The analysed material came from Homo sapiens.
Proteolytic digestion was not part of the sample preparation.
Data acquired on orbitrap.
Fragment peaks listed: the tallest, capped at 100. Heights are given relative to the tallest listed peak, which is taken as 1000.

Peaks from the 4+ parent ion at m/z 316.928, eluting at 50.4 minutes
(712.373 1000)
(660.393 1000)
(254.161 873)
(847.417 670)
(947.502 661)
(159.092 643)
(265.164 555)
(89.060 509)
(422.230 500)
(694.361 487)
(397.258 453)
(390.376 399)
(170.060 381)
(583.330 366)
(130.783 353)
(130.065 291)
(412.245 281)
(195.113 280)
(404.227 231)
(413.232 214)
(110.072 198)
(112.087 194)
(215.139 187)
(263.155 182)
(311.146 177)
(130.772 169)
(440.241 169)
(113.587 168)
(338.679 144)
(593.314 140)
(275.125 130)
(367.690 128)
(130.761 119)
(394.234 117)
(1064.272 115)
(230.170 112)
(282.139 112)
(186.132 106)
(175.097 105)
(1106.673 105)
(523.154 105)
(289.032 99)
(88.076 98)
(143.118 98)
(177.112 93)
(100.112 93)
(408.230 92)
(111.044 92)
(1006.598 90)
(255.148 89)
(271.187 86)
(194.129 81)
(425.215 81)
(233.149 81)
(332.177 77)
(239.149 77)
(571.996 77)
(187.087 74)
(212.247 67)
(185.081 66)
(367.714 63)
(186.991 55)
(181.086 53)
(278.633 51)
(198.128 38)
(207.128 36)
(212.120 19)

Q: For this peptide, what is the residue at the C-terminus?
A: It is leucine or isoleucine (L/I).

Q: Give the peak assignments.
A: y2 (233.149); y5 (583.330); y5+++ (195.113); y6 (712.373); y7++ (413.232); b2 (254.161); b3 (440.241); y2-H2O (215.139); y4-NH3++ (255.148); y6-H2O (694.361); y7-H2O++ (404.227); b3-H2O (422.230); a3 (412.245); imm(H) (110.072); imm(R-NH3) (112.087); imm(W) (159.092)

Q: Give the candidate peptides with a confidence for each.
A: RPWLEGRHTL, probability 99%

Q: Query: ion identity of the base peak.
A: m/z 712.373 is y6: the last 6 residues (EGRHTL), charge 1+.